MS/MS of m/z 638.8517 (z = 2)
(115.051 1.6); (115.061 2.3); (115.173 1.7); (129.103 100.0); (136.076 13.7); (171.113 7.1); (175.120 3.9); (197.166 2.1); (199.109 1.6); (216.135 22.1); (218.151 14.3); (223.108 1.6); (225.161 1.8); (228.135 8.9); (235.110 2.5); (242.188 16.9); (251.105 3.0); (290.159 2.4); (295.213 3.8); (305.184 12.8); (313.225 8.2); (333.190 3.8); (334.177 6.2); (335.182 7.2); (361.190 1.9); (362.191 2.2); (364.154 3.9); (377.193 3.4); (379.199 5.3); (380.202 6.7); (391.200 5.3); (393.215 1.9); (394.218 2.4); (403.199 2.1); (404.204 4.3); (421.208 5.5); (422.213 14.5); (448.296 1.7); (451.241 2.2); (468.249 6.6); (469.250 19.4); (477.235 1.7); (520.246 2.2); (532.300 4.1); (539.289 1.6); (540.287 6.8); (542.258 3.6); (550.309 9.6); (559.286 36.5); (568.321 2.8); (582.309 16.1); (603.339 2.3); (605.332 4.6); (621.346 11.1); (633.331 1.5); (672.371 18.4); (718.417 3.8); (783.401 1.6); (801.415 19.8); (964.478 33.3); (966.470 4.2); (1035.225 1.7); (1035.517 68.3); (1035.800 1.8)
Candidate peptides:
1. LKAYEIPEASR | confident
Intensity explained: 45%; Bond coverage: 8 of 10; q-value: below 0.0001; Protein match: DNA gyrase subunit A (gyrA, A0A8S0Y1R4); Residues: 570-580; Taxon: Acididesulfobacillus acetoxydans; Stretches of unproven order: P7-E8, A9-S10
Fragment annotation:
(115.051 1.6) [n/a]; (115.061 2.3) [n/a]; (115.173 1.7) [n/a]; (129.103 100.0) [n/a]; (136.076 13.7) [Y immonium]; (171.113 7.1) [n/a]; (175.120 3.9) [y1]; (197.166 2.1) [n/a]; (199.109 1.6) [n/a]; (216.135 22.1) [n/a]; (218.151 14.3) [n/a]; (223.108 1.6) [n/a]; (225.161 1.8) [b2-NH3]; (228.135 8.9) [n/a]; (235.110 2.5) [internal-AY]; (242.188 16.9) [b2]; (251.105 3.0) [n/a]; (290.159 2.4) [n/a]; (295.213 3.8) [b3-H2O]; (305.184 12.8) [n/a]; (313.225 8.2) [b3]; (333.190 3.8) [y3]; (334.177 6.2) [n/a]; (335.182 7.2) [n/a]; (361.190 1.9) [n/a]; (362.191 2.2) [n/a]; (364.154 3.9) [internal-AYE]; (377.193 3.4) [n/a]; (379.199 5.3) [n/a]; (380.202 6.7) [n/a]; (391.200 5.3) [n/a]; (393.215 1.9) [n/a]; (394.218 2.4) [n/a]; (403.199 2.1) [n/a]; (404.204 4.3) [n/a]; (421.208 5.5) [n/a]; (422.213 14.5) [n/a]; (448.296 1.7) [n/a]; (451.241 2.2) [n/a]; (468.249 6.6) [n/a]; (469.250 19.4) [n/a]; (477.235 1.7) [internal-AYEI]; (520.246 2.2) [n/a]; (532.300 4.1) [n/a]; (539.289 1.6) [n/a]; (540.287 6.8) [n/a]; (542.258 3.6) [y5-NH3]; (550.309 9.6) [n/a]; (559.286 36.5) [y5]; (568.321 2.8) [n/a]; (582.309 16.1) [y10++]; (603.339 2.3) [n/a]; (605.332 4.6) [b5]; (621.346 11.1) [n/a]; (633.331 1.5) [n/a]; (672.371 18.4) [y6]; (718.417 3.8) [b6]; (783.401 1.6) [y7-H2O]; (801.415 19.8) [y7]; (964.478 33.3) [y8]; (966.470 4.2) [n/a]; (1035.225 1.7) [n/a]; (1035.517 68.3) [y9]; (1035.800 1.8) [n/a]

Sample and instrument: Biological source: Acididesulfobacillus acetoxydans. Recorded for this sample: strain: DSM 29876; material: cells; medium: anoxic basal medium with glycerol and yeast extract; time: mid-exponential phase; treatment: sulfate as electron acceptor (20 mM sulfate). The proteins underwent trypsin digestion. Mass spectrometer: Orbitrap Exploris 480. Fragmentation method: HCD.